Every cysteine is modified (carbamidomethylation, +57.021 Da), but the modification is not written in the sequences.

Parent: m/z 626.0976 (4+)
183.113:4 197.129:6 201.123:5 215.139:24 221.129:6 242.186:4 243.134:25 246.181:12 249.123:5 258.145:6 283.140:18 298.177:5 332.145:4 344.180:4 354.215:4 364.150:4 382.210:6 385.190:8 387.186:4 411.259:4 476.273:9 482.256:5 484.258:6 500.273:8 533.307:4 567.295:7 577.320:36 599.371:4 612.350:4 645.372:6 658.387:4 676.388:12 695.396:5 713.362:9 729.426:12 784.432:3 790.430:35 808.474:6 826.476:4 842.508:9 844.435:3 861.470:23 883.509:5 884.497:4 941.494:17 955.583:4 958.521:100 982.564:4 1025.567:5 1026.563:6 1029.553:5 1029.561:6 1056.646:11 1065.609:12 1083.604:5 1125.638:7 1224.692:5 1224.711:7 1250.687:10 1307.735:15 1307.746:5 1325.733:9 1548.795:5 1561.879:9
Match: IETGVLKPGMVVTFAPANVTTEVK, high
Elemental formula: C113H189N27O34S
Error: +0.1 ppm
Share of listed intensity explained: 71%
Bonds covered: 15 of 23
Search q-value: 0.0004
Observed mass: 2500.361 Da
Order not shown by the fragments: I1-E2, G4-V5, L6-M10, T21-E22, V23-K24
Annotation: 183.113 -> int VT-H2O; 201.123 -> int VT; 215.139 -> a2; 221.129 -> int TF-CO; 242.186 -> int LK; 243.134 -> b2; 246.181 -> y2; 249.123 -> int TF; 258.145 -> int TGV; 283.140 -> int PAN; 332.145 -> int TTE; 344.180 -> b3; 382.210 -> int PANV; 385.190 -> int PGMV; 387.186 -> int ETGV; 476.273 -> y4; 482.256 -> b5-H2O; 484.258 -> int PGMVV; 500.273 -> b5; 577.320 -> y5; 658.387 -> y6-H2O; 676.388 -> y6; 790.430 -> y7; 844.435 -> y8-NH3; 861.470 -> y8; 941.494 -> y9-NH3; 958.521 -> y9; 1026.563 -> b10; 1029.561 -> y10; 1125.638 -> b11; 1224.711 -> b12; 1307.735 -> b13-H2O; 1325.733 -> b13

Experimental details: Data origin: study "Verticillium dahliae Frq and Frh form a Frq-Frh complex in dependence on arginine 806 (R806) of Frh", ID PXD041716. The material is from Verticillium dahliae JR2. Conditions of this sample: strain: JR2; material: mycelium; medium: simulated xylem medium; time: 2 days; extract: GFP pull-down eluate. For digestion, trypsin was used. The measurements were made on Q Exactive HF. Where isotope peaks gave a fragment's charge, it was converted to its singly charged m/z.